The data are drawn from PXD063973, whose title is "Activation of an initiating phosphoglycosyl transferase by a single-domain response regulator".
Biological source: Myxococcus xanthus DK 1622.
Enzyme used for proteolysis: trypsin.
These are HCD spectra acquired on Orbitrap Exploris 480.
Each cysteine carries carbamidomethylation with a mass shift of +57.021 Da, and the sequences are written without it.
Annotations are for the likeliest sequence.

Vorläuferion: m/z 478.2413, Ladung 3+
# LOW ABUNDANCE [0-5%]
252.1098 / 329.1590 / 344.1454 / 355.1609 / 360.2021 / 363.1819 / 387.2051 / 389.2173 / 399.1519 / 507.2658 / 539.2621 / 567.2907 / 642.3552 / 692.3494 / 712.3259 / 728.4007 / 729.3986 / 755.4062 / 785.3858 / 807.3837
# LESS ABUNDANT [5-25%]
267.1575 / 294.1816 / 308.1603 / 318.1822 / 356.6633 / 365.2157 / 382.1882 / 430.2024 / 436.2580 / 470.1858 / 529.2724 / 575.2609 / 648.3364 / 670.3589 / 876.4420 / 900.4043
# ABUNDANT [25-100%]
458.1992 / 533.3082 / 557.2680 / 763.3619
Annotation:
m/z 557.27: b5
m/z 458.20: b4
m/z 533.31: y5
m/z 763.36: y7
m/z 529.27: a5
m/z 648.34: y6
m/z 267.16: y5^2
m/z 294.18: y2
m/z 430.20: a4
m/z 876.44: y8
m/z 900.40: b8
m/z 670.36: b6
m/z 365.22: y3
m/z 436.26: y4
m/z 382.19: y7^2
m/z 642.36: a6
m/z 387.21: int. PAAF
m/z 539.26: b5-H2O
m/z 785.39: b7
m/z 399.15: int. DDPA
m/z 355.16: int. DPAA
m/z 329.16: b3
m/z 344.15: int. LDD
Peptide call: RDGEVLDDPAAFK
Match confidence: 99%
Modified residues: none
Chemical formula: C62H97N17O22
Error: +1.9 ppm
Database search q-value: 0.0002
Specificity: one end was not made by the enzyme
Residues the ladder does not order: R1-G3, F12-K13